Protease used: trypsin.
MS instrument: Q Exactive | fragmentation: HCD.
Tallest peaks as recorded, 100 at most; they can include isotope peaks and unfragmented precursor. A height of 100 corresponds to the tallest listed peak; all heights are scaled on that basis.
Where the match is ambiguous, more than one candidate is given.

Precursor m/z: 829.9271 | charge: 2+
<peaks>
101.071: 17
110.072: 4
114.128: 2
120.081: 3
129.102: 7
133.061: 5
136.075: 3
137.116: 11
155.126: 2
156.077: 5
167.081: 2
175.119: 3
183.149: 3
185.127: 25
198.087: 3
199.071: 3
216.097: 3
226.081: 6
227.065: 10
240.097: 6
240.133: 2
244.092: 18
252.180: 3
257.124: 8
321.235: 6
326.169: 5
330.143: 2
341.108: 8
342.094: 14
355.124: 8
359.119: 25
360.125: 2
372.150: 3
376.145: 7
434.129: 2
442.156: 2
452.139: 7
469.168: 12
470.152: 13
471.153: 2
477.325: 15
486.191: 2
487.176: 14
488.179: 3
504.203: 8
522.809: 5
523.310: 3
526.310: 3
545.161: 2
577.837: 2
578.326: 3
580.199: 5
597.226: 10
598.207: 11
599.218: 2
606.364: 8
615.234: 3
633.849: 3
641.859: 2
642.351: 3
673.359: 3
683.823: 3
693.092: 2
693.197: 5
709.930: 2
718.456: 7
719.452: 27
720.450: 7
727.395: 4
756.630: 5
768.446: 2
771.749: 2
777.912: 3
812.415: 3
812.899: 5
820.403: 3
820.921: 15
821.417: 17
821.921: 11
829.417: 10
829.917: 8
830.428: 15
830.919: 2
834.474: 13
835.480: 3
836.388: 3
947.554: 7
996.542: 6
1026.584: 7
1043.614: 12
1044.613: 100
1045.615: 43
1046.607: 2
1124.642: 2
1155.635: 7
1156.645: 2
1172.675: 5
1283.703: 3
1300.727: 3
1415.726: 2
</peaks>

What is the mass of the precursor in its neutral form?
Neutral mass = 2 × (m/z − 1.00728) = 1657.840 Da.

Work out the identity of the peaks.
101.071 a1 | 185.127 y1 | 216.097 a2 | 226.081 b2-H2O | 227.065 b2-NH3 | 244.092 b2 | 257.124 int QQ | 321.235 y2 | 326.169 int PLD | 341.108 b3-H2O | 342.094 b3-NH3 | 359.119 b3 | 360.125 b3 isotope | 372.150 int DQQ | 469.168 b4-H2O | 470.152 b4-NH3 | 471.153 b4-NH3 isotope | 477.325 y4 | 487.176 b4 | 488.179 b4 isotope | 522.809 y9++ | 523.310 y9++ isotope | 577.837 y10-H2O++ | 578.326 y10-NH3++ | 597.226 b5-H2O | 598.207 b5-NH3 | 606.364 y5 | 615.234 b5 | 641.859 y11-H2O++ | 642.351 y11-NH3++ | 719.452 y6 | 720.450 y6 isotope | 820.921 precursor-H2O++ | 821.417 precursor-NH3++ | 821.921 precursor-NH3++ isotope | 834.474 y7 | 835.480 y7 isotope | 947.554 y8 | 1044.613 y9 | 1045.615 y9 isotope | 1155.635 y10-NH3 | 1156.645 y10-NH3 isotope | 1172.675 y10 | 1283.703 y11-NH3 | 1300.727 y11

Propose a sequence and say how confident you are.
QDDQQPLDLEGVK[Label:13C(6)15N(2)]R[Label:13C(6)15N(4)]
Probability correct: 99%

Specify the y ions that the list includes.
y1, y2, y4, y5, y6, y7, y8, y9, y10 and y11.

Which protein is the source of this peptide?
Histone-lysine N-methyltransferase 2A (KMT2A, Q03164), residues 1700 to 1713.

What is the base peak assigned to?
It is y9 at m/z 1044.613: the last 9 residues (PLDLEGVKR), charge 1+.

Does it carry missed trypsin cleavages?
None present.